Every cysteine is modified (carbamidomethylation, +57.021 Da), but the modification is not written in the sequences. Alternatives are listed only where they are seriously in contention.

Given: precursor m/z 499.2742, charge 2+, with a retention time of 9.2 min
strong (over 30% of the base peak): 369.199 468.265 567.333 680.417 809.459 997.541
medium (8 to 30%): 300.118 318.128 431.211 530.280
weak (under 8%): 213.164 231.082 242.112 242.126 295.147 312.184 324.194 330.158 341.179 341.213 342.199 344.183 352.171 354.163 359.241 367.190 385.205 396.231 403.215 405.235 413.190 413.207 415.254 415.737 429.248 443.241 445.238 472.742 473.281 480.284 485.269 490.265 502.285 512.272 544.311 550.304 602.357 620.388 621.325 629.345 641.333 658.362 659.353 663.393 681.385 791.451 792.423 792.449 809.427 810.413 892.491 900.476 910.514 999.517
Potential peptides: {"STELVVGHR": "possible", "STEIVVGHR": "unlikely"}
I/L variants: identical fragment masses.
Measured neutral mass: 996.534 Da
Identified fragments, taking the likeliest candidate: y2-NH3 295.147; b3-H2O 300.118; b3 318.128; internal-ELV 342.199; internal-TEL 344.183; y3-NH3 352.171; y3 369.199; y7-H2O++ 396.231; b8-H2O++ 403.215; y7++ 405.235; b4 431.211; y4 468.265; p-H2O++ 490.265; a5 502.285; b5-H2O 512.272; b5 530.280; y5-NH3 550.304; y5 567.333; b6 629.345; y6-NH3 663.393; y6 680.417; y7-H2O 791.451; y7 809.459; y8-H2O 892.491; y8 910.514; p 997.541

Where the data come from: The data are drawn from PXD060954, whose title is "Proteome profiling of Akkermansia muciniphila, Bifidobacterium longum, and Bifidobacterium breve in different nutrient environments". Sample organism: Akkermansia muciniphila ATCC BAA-835. Recorded for this sample: strain: ATCC BAA-835; treatment: monoculture; medium: BHI base medium; material: cell pellet; time: 24 h. Digestion of the proteins employed trypsin. Instrument of acquisition: timsTOF Pro.